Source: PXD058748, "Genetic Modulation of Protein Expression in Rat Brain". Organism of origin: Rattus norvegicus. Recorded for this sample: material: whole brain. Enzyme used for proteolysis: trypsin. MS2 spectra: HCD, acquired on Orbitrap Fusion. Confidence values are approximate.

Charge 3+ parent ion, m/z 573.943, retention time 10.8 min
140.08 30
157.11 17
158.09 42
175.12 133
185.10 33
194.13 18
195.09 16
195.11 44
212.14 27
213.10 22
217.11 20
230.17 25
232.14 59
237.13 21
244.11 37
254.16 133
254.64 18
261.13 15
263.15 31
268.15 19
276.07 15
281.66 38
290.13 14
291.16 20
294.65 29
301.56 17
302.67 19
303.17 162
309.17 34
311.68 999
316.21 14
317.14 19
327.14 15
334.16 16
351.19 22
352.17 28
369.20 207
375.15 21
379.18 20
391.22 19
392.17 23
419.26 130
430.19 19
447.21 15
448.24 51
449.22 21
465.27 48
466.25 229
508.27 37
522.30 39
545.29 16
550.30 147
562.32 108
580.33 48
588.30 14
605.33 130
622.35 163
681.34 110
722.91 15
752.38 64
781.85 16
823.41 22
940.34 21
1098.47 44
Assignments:
- 175.12: y1 +R
- 232.14: y2 +G
- 369.20: y3 +H
- 185.10: y3^2
- 263.15: y4^2 +R
- 622.35: y5 +P
- 311.68: y5^2
- 419.26: b1 +[+304.2071]-N
- 550.30: b2 +M
- 681.34: b3 +M
- 752.38: b4 +A
- 823.41: b5 +A
- 1098.47: b7 +C[+57.0215]D
- 157.11: y1-H2O
- 158.09: y1-NH3
- 351.19: y3-H2O
- 352.17: y3-NH3
- 508.27: y4-NH3
- 254.64: y4-NH3^2
- 605.33: y5-NH3
- 303.17: y5-NH3^2
- 522.30: a2
- 195.09: HG internal
- 254.16: PR internal
- 276.07: C[+57.0215]D internal
- 391.22: PRH internal
- 448.24: PRHG internal
Proposed sequence: [+304.2071]-NMMAAC[+57.0215]DPRHGR
Certainty: firm
Modifications: a TMTpro tag on the N-terminus and carbamidomethylation on C6
Formula: C62[13C]7H115N23[15N]2O20S3
Calculated mass: 1718.8088 Da
Bonds covered: 10 of 11
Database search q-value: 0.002